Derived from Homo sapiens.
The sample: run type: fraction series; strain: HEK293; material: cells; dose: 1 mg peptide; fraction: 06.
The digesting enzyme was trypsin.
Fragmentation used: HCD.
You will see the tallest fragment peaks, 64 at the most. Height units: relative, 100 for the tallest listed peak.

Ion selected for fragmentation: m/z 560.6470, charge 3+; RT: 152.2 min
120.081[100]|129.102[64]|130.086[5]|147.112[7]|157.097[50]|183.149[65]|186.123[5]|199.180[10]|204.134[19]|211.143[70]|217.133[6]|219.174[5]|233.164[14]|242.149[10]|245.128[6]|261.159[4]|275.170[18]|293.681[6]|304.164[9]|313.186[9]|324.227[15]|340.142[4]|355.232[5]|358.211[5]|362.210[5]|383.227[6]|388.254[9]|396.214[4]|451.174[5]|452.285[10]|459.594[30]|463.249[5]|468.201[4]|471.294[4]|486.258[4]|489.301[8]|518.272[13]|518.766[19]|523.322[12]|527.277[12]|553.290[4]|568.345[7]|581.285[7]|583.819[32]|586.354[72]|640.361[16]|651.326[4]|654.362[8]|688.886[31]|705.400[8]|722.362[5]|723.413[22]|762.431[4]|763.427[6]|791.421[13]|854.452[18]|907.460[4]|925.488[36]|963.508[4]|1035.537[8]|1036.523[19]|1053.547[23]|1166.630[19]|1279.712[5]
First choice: (carb)-LFPLIQAMHPTLAGK 0.99
Chemical formula: C78H126N20O19S; Intensity explained: 91%; Residues whose order the peaks leave open: none
Fragment ions:
147.112 → y1
204.134 → y2
275.170 → y3
388.254 → y4
489.301 → y5
586.354 → y6
293.681 → y6 2+
723.413 → y7
362.210 → y7 2+
854.452 → y8
925.488 → y9
463.249 → y9 2+
1053.547 → y10
527.277 → y10 2+
1166.630 → y11
583.819 → y11 2+
1279.712 → y12
640.361 → y12 2+
688.886 → y13 2+
459.594 → y13 3+
157.097 → b1
304.164 → b2
130.086 → y1-NH3
186.123 → y2-H2O
471.294 → y5-H2O
568.345 → y6-H2O
705.400 → y7-H2O
1035.537 → y10-H2O
1036.523 → y10-NH3
518.272 → y10-H2O 2+
518.766 → y10-NH3 2+
129.102 → a1
183.149 → int. PL-CO
211.143 → int. PL
217.133 → int. FP-CO
242.149 → int. IQ
245.128 → int. FP
313.186 → int. IQA
324.227 → int. PLI
340.142 → int. AMH
355.232 → int. LIQ
358.211 → int. FPL
383.227 → int. PTLA
452.285 → int. PLIQ
468.201 → int. QAMH
523.322 → int. PLIQA
654.362 → int. PLIQAM
120.081 → immonium F